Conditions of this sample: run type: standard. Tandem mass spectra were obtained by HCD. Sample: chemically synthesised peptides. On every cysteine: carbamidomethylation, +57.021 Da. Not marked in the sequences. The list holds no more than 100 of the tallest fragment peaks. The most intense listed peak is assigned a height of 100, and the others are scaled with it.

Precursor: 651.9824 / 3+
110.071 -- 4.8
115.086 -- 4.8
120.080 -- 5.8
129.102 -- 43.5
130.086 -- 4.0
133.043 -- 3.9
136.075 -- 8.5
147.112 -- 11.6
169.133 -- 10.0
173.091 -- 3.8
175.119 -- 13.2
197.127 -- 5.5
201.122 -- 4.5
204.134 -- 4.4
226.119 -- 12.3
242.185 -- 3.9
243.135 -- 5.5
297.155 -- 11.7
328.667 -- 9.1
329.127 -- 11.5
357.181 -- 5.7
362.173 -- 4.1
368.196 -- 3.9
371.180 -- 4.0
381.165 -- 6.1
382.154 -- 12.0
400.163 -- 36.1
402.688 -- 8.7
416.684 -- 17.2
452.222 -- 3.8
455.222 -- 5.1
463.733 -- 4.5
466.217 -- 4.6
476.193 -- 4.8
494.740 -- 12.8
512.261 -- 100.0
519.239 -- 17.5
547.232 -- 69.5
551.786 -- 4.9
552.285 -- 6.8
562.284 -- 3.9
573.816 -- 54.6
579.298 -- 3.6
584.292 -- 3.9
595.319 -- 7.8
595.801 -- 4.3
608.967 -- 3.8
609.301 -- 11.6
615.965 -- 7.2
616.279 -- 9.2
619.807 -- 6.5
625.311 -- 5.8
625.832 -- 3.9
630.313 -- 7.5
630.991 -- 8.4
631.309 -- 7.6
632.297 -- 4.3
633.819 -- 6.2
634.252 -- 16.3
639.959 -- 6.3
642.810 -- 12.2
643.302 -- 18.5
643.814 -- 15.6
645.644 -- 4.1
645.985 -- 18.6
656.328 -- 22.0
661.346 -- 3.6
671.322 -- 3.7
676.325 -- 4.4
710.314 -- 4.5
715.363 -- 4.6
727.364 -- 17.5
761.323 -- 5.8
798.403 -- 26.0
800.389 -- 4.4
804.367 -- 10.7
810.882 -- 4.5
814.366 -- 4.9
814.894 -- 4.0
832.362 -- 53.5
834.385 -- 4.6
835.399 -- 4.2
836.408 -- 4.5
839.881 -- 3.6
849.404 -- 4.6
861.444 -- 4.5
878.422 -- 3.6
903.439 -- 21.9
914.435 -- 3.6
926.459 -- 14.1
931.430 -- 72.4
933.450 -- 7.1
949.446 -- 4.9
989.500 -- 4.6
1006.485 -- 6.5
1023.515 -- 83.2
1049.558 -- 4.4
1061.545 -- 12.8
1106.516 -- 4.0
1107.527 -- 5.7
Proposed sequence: ETRDVCAVPQAAHCLAR
Match confidence: 0.98
PTMs: only the fixed ones
Calculated monoisotopic mass: 1952.9309 Da
Precursor error: -2.8 ppm
Intensity explained: 46%
Measured neutral mass: 1952.925 Da
Peak identities: 175.119 [y1]; 656.328 [y5]; 328.667 [y5^2+]; 727.364 [y6]; 798.403 [y7]; 926.459 [y8]; 463.733 [y8^2+]; 1023.515 [y9]; 512.261 [y9^2+]; 608.967 [y16^3+]; 761.323 [b6]; 381.165 [b6^2+]; 832.362 [b7]; 416.684 [b7^2+]; 931.430 [b8]; 466.217 [b8^2+]; 455.222 [y8-NH3^2+]; 1006.485 [y9-NH3]; 804.367 [a7]; 903.439 [a8]; 645.985 [p-H2O^3+]; 169.133 [int. VP-CO]; 197.127 [int. VP]; 226.119 [int. PQ]; 297.155 [int. PQA]; 110.071 [Imm-H]; 133.043 [Imm-C(cam)]